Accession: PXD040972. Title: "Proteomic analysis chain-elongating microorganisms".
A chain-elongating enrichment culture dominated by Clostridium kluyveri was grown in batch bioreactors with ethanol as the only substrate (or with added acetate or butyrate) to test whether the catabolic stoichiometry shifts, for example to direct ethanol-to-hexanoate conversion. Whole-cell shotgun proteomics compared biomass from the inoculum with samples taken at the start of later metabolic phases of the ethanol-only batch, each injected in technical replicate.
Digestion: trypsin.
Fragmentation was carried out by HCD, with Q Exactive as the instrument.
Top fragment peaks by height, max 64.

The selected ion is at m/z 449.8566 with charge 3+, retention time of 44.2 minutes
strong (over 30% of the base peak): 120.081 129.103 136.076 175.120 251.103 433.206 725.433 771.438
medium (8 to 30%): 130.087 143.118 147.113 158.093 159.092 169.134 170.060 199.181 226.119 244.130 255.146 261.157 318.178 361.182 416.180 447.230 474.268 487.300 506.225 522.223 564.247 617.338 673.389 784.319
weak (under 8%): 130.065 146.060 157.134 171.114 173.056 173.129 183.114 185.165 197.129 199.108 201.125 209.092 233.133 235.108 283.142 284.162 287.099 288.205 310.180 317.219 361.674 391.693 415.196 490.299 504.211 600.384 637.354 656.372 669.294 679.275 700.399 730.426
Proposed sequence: DYKDFDMN[Deamidated]GNK, 0.99
Share of listed intensity explained: 46%
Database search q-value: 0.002
Order not shown by the fragments: D1-D4
Labelled peaks: 147.113 is y1, 261.157 is y2, 318.178 is y3, 433.206 is y4, 564.247 is y5, 679.275 is y6, 522.223 is b4, 669.294 is b5, 784.319 is b6, 129.103 is y1-H2O, 130.087 is y1-NH3, 244.130 is y2-NH3, 415.196 is y4-H2O, 416.180 is y4-NH3, 504.211 is b4-H2O, 251.103 is a2, 287.099 is int. N[Deamidated]GN, 506.225 is int. KDFD, 120.081 is imm. F, 136.076 is imm. Y